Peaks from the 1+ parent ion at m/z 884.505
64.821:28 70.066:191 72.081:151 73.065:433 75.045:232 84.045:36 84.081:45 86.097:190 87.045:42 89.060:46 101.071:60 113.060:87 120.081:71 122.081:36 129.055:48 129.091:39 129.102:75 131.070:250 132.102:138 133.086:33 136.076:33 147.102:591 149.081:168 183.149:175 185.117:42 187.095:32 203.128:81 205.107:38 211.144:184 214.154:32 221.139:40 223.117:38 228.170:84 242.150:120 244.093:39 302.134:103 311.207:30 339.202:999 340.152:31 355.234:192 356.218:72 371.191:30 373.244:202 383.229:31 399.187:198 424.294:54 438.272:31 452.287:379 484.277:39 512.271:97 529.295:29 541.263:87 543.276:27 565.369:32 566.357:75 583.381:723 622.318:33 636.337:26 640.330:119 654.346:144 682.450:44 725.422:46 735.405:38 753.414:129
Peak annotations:
y1 +L	132.102
y3 +QL	373.244
y5 +PI	583.381
y6 +V	682.450
b3 +SDV	302.134
b4 +P	399.187
b5 +I	512.271
b6 +Q	640.330
b7 +L	753.414
y3-H2O	355.234
y5-NH3	566.357
b6-H2O	622.318
b7-H2O	735.405
a4	371.191
a5	484.277
a7	725.422
int(PIQ)	339.202
int(VPIQ)	438.272
int(PIQL)	452.287
immonium P	70.066
immonium V	72.081
immonium Q-NH3	84.045
immonium L/I	86.097
immonium Q	101.071
Suggested sequence: SDVPIQLL [0.99]
Modifications: none
Formula: C40H69N9O13
Calculated mass: 883.5015 Da
Backbone bonds with an ion: 6 of 7
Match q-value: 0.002
Organism: Homo sapiens
Observed mass: 883.498 Da

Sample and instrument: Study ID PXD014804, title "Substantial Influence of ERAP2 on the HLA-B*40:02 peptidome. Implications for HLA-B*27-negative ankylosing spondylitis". Sample origin: Homo sapiens. Recorded for this sample: strain: HMy2.C1R transfected with HLA-B*40:02; material: B lymphoblastoid cells; extract: HLA class I-bound peptides (W6/32 immunoaffinity, acid elution). Proteolytic digestion was not part of the sample preparation. MS/MS on Q Exactive, fragmentation by HCD.